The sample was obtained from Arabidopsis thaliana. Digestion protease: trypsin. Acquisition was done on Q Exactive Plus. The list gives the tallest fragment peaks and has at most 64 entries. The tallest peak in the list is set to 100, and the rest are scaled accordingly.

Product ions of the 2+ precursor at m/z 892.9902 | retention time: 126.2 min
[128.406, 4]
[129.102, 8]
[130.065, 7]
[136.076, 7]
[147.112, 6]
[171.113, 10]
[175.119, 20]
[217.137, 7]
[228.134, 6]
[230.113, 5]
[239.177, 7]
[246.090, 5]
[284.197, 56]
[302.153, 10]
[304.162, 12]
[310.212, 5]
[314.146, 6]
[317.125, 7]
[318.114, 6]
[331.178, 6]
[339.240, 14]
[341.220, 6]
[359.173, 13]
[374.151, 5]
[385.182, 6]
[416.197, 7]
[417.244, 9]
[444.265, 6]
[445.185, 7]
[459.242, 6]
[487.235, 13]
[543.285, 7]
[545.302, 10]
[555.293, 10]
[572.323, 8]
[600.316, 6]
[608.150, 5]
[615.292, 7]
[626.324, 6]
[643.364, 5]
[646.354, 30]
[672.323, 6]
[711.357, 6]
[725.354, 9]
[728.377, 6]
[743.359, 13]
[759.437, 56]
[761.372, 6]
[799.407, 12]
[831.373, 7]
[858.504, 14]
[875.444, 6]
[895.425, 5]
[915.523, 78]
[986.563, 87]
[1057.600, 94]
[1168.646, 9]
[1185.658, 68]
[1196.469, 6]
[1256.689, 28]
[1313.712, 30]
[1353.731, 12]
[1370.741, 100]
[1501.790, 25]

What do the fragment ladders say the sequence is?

The precursor sits at m/z 892.9902 with charge 2+, so the neutral mass is 1783.966 Da.

The y ions, taken from the C-terminus, build up from water plus a proton (19.018):
y1 175.119: +156.101 = R
y2 304.162: +129.043 = E
y3 417.244: +113.082 = L/I
y4 545.302: +128.058 = Q
y5 646.354: +101.052 = T
y6 759.437: +113.083 = L/I
y7 858.504: +99.067 = V
y8 915.523: +57.019 = G
y9 986.563: +71.040 = A
y10 1057.600: +71.037 = A
y11 1185.658: +128.058 = Q
y12 1256.689: +71.031 = A
y13 1313.712: +57.023 = G
y14 1370.741: +57.029 = G
y15 1501.790: +131.049 = M
MH+ minus the last y ion: 283.18 = a stretch that the mass alone does not identify

b series, N-terminal residue first, counted from a proton (1.007):
b2 171.113: +170.106 = maybe A + V, or G + L/I; order not shown
b3 284.197: +113.084 = L/I
b(n) 600.316: +316.119 = a stretch that the mass alone does not identify
b(n) 728.377: +128.061 = Q
b(n) 799.407: +71.030 = A

What the steps support is <170.106>LMGGAQAAGVLTQLER; they leave the rest open. Leu and Ile weigh the same, so both are written L.

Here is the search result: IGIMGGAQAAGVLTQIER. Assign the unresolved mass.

IG accounts for the 170.106 gap (calc. 170.106).
Total: 1783.961 Da calculated, 1783.966 Da from the precursor.

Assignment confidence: almost certain
Labelled peaks:
m/z 175.119: y1
m/z 304.162: y2
m/z 417.244: y3
m/z 545.302: y4
m/z 646.354: y5
m/z 759.437: y6
m/z 858.504: y7
m/z 915.523: y8
m/z 986.563: y9
m/z 1057.600: y10
m/z 1185.658: y11
m/z 1256.689: y12
m/z 1313.712: y13
m/z 1370.741: y14
m/z 1501.790: y15
m/z 171.113: b2
m/z 284.197: b3
m/z 600.316: b7
m/z 728.377: b8
m/z 799.407: b9
m/z 1168.646: y11-NH3
m/z 711.357: b8-NH3
m/z 572.323: a7
m/z 228.134: internal AGV
m/z 230.113: internal TQ
m/z 246.090: internal MGG
m/z 302.153: internal GIM
m/z 314.146: internal GGAQ
m/z 317.125: internal MGGA
m/z 341.220: internal AGVL
m/z 359.173: internal GIMG